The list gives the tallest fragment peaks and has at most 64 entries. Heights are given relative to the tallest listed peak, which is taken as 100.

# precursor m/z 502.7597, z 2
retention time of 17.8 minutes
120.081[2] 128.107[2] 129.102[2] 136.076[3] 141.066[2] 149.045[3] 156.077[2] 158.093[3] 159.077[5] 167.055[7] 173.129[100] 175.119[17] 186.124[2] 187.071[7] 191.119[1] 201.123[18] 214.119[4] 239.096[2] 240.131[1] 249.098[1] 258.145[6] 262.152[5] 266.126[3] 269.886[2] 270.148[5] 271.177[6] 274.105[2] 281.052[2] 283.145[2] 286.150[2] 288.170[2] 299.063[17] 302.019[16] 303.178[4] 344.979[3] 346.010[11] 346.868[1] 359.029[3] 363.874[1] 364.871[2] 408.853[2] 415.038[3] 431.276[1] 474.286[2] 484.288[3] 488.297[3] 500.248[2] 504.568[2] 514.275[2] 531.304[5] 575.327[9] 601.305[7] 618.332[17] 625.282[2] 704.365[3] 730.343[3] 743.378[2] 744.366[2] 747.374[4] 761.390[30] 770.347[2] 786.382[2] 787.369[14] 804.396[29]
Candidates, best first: no peptide assigned

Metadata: Digest: trypsin.